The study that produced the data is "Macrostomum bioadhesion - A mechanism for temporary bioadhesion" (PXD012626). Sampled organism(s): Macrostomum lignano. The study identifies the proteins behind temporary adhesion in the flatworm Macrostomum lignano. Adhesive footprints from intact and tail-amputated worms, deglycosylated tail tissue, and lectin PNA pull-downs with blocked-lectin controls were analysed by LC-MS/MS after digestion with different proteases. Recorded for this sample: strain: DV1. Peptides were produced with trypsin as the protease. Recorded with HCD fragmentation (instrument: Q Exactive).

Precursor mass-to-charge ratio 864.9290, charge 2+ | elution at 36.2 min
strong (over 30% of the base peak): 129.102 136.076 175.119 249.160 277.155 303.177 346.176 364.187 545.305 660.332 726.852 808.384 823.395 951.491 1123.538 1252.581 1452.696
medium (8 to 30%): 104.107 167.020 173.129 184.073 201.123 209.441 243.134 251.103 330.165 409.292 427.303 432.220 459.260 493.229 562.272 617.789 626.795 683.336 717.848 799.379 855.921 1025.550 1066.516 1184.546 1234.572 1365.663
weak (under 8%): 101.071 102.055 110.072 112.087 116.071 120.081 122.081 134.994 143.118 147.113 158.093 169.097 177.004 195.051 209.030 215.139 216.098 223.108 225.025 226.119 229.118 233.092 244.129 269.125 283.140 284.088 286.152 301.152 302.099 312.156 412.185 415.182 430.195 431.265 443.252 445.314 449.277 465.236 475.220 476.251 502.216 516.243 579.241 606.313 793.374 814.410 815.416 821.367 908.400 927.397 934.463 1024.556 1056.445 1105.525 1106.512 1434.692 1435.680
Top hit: IYSLEGDKYDLEQR
Assignment confidence: 99%
Mods: none; Theoretical neutral mass: 1727.8366 Da; Precursor mass error: +3.9 ppm; Share of listed intensity explained: 83%; Bond coverage: 13 of 13; Residues the ladder does not order: none
Explained peaks:
- 101.071: Q immonium
- 102.055: E immonium
- 112.087: R-NH3 immonium
- 136.076: Y immonium
- 158.093: y(1)-NH3
- 173.129: int. SL-CO
- 175.119: y(1)
- 201.123: int. SL
- 215.139: int. LE-CO
- 223.108: int. YS-CO
- 229.118: int. DL
- 233.092: int. YS-H2O
- 243.134: int. LE
- 244.129: int. DK
- 249.160: a(2)
- 251.103: int. YS
- 277.155: b(2)
- 284.088: int. EGD-H2O
- 286.152: y(2)-NH3
- 301.152: int. GDK
- 302.099: int. EGD
- 303.177: y(2)
- 312.156: int. SLE-H2O
- 330.165: int. SLE
- 346.176: b(3)-H2O
- 364.187: b(3)
- 415.182: int. LEGD
- 430.195: int. EGDK
- 432.220: y(3)
- 459.260: b(4)-H2O
- 476.251: y(7)²⁺
- 493.229: int. YSLE
- 545.305: y(4)
- 562.272: y(9)²⁺
- 606.313: b(5)
- 617.789: y(10)-H2O²⁺
- 626.795: y(10)²⁺
- 660.332: y(5)
- 683.336: y(11)²⁺
- 717.848: y(12)-H2O²⁺
- 726.852: y(12)²⁺
- 799.379: y(13)-H2O²⁺
- 808.384: y(13)²⁺
- 823.395: y(6)
- 855.921: parent-H2O²⁺
- 934.463: y(7)-NH3
- 951.491: y(7)
- 1066.516: y(8)
- 1105.525: y(9)-H2O
- 1106.512: y(9)-NH3
- 1123.538: y(9)
- 1184.546: b(10)
- 1234.572: y(10)-H2O
- 1252.581: y(10)
- 1365.663: y(11)
- 1434.692: y(12)-H2O
- 1435.680: y(12)-NH3
- 1452.696: y(12)